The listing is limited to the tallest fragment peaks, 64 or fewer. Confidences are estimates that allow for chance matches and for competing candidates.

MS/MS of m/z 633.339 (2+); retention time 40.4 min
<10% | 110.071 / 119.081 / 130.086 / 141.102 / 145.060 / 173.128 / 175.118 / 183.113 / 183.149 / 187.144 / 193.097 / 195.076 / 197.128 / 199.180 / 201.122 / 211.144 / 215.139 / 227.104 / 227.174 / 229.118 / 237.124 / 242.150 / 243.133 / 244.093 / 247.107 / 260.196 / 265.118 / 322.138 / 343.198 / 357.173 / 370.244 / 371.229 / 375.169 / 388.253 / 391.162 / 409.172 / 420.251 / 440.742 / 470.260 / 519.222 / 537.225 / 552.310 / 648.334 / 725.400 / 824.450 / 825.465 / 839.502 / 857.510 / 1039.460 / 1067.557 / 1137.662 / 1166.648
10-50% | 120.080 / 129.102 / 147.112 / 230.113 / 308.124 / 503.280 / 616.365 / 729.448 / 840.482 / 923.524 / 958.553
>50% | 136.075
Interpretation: SGYTQIIDQLK (99%)
Modified residues: none | Molecular formula: C56H92N14O19 | Calculated monoisotopic mass: 1264.6663 Da | Bonds covered: 9 of 10 | Peptide ends: one end was not made by the enzyme | Stretches of unproven order: S1-G2
Explained peaks: 129.10 y1-H2O; 130.09 y1-NH3; 136.08 immonium Y; 145.06 b2; 147.11 y1; 199.18 internal-II-CO; 201.12 internal-ID-CO; 227.17 internal-II; 229.12 internal-ID; 230.11 internal-TQ; 237.12 internal-YT-CO; 242.15 internal-QI; 244.09 internal-DQ; 247.11 internal-YT-H2O; 260.20 y2; 265.12 internal-YT; 308.12 b3; 322.14 internal-GYT; 343.20 internal-TQI; 357.17 internal-IDQ; 370.24 y3-H2O; 371.23 y3-NH3; 388.25 y3; 391.16 b4-H2O; 409.17 b4; 420.25 y7-H2O 2+; 470.26 internal-QIID; 503.28 y4; 519.22 b5-H2O; 537.23 b5; 552.31 y9-H2O 2+; 616.37 y5; 729.45 y6; 839.50 y7-H2O; 840.48 y7-NH3; 857.51 y7; 958.55 y8

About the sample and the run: The protein sample was treated with trypsin for digestion. Instrument: Orbitrap Exploris 480, HCD.